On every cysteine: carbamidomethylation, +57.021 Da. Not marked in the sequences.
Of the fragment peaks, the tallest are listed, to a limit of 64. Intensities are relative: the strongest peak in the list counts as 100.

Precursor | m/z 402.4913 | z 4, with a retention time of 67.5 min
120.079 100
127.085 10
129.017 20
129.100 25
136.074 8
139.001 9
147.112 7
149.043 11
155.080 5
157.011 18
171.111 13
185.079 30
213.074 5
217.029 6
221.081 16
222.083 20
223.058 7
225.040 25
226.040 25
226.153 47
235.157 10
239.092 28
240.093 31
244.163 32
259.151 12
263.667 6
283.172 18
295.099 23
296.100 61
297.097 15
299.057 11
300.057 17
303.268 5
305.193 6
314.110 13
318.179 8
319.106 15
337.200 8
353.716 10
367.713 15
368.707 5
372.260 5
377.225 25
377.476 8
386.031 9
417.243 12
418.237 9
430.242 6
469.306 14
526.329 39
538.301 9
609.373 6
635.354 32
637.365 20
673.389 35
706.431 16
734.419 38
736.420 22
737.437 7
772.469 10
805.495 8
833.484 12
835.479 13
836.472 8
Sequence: TPLRPGGGVVFGPKPK
How sure: high, 99%
PTMs: none
Precursor mass error: +0.4 ppm
Share of listed intensity explained: 41%
Bond coverage: 10 of 15
Order not fixed by the main ion series: P2-P5
What each peak is:
120.08 Imm-F
129.10 y1-H2O
147.11 y1
171.11 a2
226.15 y2-H2O
235.16 y4++
244.16 y2
263.67 y5++
283.17 b5++
337.20 y6++
368.71 b8++
372.26 y3
377.23 y15++++
377.48 y15++++ isotope
418.24 b9++
430.24 internal FGPK
469.31 y4
526.33 y5
673.39 b14-H2O++
736.42 b8
772.47 y7
835.48 b9

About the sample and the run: Sample details: organism: Nicotiana benthamiana. Protease for the digest: trypsin. Instrument and fragmentation method: Orbitrap Exploris 480, HCD.